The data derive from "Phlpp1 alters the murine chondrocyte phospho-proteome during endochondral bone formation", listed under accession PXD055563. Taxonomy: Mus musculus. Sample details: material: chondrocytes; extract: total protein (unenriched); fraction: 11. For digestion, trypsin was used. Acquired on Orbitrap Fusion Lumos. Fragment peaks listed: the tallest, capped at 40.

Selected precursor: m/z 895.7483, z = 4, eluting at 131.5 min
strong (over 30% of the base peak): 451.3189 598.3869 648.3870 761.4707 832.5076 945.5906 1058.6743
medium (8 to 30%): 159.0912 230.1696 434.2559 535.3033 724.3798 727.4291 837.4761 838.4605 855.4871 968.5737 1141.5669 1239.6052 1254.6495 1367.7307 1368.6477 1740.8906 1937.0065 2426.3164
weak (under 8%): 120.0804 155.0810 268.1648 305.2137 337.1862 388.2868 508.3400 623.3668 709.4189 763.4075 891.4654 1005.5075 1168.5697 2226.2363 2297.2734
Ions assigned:
120.0804 → imm F
155.0810 → internal-PG
159.0912 → imm W
268.1648 → internal-LPG
305.2137 → whole tag
434.2559 → b1
451.3189 → y1
535.3033 → b2
598.3869 → y2
648.3870 → b3
709.4189 → y3-H2O
727.4291 → y3
761.4707 → b4
832.5076 → b5
837.4761 → y4-H2O
838.4605 → y4-NH3
855.4871 → y4
945.5906 → b6
968.5737 → y5
1058.6743 → b7
2226.2363 → b18
2297.2734 → b19
2426.3164 → b20
Putative peptide: [TMTpro]-ETLLALLPGLSISAHQNYAEWLQEFK[TMTpro]
P(correct): 99%
Precursor error: +0.2 ppm
Share of listed intensity explained: 77%
Bond coverage: 15 of 25
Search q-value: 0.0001
Taxon: Mus musculus
Precursor neutral mass: 3578.964 Da
Order not shown by the fragments: P8-Y18